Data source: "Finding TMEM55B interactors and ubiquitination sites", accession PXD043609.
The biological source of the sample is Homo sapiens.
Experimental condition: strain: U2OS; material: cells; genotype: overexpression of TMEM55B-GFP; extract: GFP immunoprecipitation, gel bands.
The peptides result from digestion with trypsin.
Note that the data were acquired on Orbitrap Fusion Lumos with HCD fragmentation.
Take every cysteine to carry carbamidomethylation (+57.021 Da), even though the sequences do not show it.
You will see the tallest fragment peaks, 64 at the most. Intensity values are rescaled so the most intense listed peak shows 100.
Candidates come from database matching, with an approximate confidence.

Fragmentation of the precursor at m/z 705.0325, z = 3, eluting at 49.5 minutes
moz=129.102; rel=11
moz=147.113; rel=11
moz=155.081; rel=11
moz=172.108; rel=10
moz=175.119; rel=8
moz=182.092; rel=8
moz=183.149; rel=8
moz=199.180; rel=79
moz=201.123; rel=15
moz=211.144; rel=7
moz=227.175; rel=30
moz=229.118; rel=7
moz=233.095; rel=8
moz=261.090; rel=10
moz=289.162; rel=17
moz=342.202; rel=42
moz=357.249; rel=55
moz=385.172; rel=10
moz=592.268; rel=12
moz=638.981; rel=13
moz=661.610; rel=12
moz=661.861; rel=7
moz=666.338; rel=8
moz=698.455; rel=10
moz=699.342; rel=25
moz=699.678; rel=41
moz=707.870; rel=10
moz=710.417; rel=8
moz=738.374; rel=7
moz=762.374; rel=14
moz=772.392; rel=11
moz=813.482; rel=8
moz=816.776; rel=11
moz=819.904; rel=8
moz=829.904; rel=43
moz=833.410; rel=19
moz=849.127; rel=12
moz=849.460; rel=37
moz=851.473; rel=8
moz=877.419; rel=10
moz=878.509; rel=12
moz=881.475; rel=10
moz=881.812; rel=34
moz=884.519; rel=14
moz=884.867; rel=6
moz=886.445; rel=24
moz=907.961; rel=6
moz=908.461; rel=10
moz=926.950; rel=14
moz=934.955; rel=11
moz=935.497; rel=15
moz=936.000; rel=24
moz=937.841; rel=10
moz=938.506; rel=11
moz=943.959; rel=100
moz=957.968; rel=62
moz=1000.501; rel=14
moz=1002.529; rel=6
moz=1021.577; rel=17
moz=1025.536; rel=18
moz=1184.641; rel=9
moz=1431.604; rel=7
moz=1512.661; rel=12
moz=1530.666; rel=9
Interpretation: LLDIDETEYHADGGKVPIK - 99%
Modified residues: none; Formula: C94H149N23O32; Error: +0.8 ppm; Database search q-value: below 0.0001; Protein match: Receptor tyrosine-protein kinase erbB-2 (ERBB2, P04626); Protein positions: 869-887; Observed mass: 2112.076 Da
Explained peaks:
moz=129.102; rel=11; label=y_1-H2O
moz=147.113; rel=11; label=y_1
moz=155.081; rel=11; label=unknown
moz=172.108; rel=10; label=unknown
moz=175.119; rel=8; label=unknown
moz=182.092; rel=8; label=unknown
moz=183.149; rel=8; label=internal PI-CO
moz=199.180; rel=79; label=a_2
moz=201.123; rel=15; label=internal LD-CO
moz=211.144; rel=7; label=internal PI
moz=227.175; rel=30; label=b_2
moz=229.118; rel=7; label=internal LD
moz=233.095; rel=8; label=unknown
moz=261.090; rel=10; label=unknown
moz=289.162; rel=17; label=unknown
moz=342.202; rel=42; label=b_3
moz=357.249; rel=55; label=y_3
moz=385.172; rel=10; label=unknown
moz=592.268; rel=12; label=unknown
moz=638.981; rel=13; label=unknown
moz=661.610; rel=12; label=unknown
moz=661.861; rel=7; label=unknown
moz=666.338; rel=8; label=unknown
moz=698.455; rel=10; label=y_7
moz=699.342; rel=25; label=unknown
moz=699.678; rel=41; label=unknown
moz=707.870; rel=10; label=y_13++
moz=710.417; rel=8; label=unknown
moz=738.374; rel=7; label=unknown
moz=762.374; rel=14; label=unknown
moz=772.392; rel=11; label=y_14++
moz=813.482; rel=8; label=y_8
moz=816.776; rel=11; label=unknown
moz=819.904; rel=8; label=unknown
moz=829.904; rel=43; label=y_15++
moz=833.410; rel=19; label=unknown
moz=849.127; rel=12; label=unknown
moz=849.460; rel=37; label=unknown
moz=851.473; rel=8; label=unknown
moz=877.419; rel=10; label=unknown
moz=878.509; rel=12; label=unknown
moz=881.475; rel=10; label=unknown
moz=881.812; rel=34; label=unknown
moz=884.519; rel=14; label=y_9
moz=884.867; rel=6; label=unknown
moz=886.445; rel=24; label=y_16++
moz=907.961; rel=6; label=unknown
moz=908.461; rel=10; label=unknown
moz=926.950; rel=14; label=unknown
moz=934.955; rel=11; label=y_17-H2O++
moz=935.497; rel=15; label=unknown
moz=936.000; rel=24; label=unknown
moz=937.841; rel=10; label=unknown
moz=938.506; rel=11; label=unknown
moz=943.959; rel=100; label=y_17++
moz=957.968; rel=62; label=unknown
moz=1000.501; rel=14; label=y_18++
moz=1002.529; rel=6; label=unknown
moz=1021.577; rel=17; label=y_10
moz=1025.536; rel=18; label=unknown
moz=1184.641; rel=9; label=y_11
moz=1431.604; rel=7; label=unknown
moz=1512.661; rel=12; label=unknown
moz=1530.666; rel=9; label=unknown